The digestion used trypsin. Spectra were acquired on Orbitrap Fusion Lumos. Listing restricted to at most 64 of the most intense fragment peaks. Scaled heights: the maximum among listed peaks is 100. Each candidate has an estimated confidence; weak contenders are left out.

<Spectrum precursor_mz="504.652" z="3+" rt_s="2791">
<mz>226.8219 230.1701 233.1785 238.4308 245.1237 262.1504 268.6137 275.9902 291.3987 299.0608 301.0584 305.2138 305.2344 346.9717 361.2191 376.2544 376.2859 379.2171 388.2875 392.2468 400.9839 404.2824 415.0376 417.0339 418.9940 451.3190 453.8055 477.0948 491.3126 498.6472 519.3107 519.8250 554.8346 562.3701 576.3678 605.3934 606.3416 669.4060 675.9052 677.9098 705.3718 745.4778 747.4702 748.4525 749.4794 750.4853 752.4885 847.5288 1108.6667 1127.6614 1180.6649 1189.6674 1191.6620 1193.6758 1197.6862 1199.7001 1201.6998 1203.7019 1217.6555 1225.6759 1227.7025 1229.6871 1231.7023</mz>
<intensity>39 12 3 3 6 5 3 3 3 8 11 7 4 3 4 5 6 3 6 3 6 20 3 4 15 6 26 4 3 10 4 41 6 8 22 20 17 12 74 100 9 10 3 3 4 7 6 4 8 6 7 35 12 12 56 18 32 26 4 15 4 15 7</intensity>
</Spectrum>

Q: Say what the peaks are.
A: y2 +SR at 262.15; y3 +V at 361.22; y5++ +K[TMTpro]I at 453.81; y7 +SD at 1108.67; y7++ at 554.83; b1 +[TMTpro]-V at 404.28; b2 +S at 491.31; b3 +D at 606.34; b4++ +K[TMTpro] at 519.83; b5++ +I at 576.37; y2-NH3 at 245.12; a1 at 376.29; precursor-H2O+++ at 498.65; internal-SDK[TMTpro]I at 748.45; tag ion at 305.21

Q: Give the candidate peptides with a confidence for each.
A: [TMTpro]-VSDK[TMTpro]IVSR [firm, 99%]

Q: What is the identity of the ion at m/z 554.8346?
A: At m/z 554.8346: y7++, corresponding to the last 7 residues (SDKIVSR), charge 2+.